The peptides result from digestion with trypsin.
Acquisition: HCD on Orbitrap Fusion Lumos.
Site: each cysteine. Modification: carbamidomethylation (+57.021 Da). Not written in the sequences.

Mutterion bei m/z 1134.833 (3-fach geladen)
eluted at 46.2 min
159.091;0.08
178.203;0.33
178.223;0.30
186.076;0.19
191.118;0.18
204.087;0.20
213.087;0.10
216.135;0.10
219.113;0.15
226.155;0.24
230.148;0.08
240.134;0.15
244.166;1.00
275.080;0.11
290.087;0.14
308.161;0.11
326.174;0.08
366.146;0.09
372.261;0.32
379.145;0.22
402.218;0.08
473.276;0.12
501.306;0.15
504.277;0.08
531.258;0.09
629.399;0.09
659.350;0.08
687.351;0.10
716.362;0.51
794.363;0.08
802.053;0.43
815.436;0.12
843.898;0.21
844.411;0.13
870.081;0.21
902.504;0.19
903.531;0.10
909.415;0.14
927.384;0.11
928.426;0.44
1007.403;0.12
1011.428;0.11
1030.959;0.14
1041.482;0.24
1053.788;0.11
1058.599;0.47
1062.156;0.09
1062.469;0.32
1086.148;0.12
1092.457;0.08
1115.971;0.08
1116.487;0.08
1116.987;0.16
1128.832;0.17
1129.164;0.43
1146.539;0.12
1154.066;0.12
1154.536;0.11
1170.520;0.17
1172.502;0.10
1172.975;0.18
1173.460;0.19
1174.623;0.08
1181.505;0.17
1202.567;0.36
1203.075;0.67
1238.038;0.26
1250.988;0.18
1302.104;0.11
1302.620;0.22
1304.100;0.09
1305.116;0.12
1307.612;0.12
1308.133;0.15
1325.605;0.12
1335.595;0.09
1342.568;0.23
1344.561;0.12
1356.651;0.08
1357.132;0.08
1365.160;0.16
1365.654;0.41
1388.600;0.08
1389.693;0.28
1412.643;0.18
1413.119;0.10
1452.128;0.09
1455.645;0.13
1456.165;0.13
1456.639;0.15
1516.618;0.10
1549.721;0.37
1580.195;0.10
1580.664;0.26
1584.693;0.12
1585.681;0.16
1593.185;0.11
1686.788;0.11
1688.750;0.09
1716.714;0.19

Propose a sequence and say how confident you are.
FACNSGYKIEGDNEMHCSEDGVWSKEKPK
Confidence: high, 99%

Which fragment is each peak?
y2: 244.166
y3: 372.261
y4: 501.306
y5: 629.399
y7: 902.504
y9: 1058.599
y12: 1389.693
y13: 1549.721
y14: 1686.788
y14^2: 843.898
y15^2: 909.415
y17^2: 1030.959
y19^2: 1116.987
y20^2: 1181.505
y21^2: 1238.038
y22^2: 1302.104
y25^2: 1455.645
b2: 219.113
b3: 379.145
b9: 1041.482
b10: 1170.520
b12: 1342.568
b13: 1456.639
b14: 1585.681
b15: 1716.714
b16^2: 927.384
b17^2: 1007.403
b22^2: 1250.988
b27^2: 1580.195
y2-H2O: 226.155
y20-H2O^2: 1172.502
y20-NH3^2: 1172.975
a2: 191.118
prec-H2O^3: 1128.832
prec-NH3^3: 1129.164
internal SK: 216.135
internal CN: 275.080
internal WSKE: 531.258
imm(W): 159.091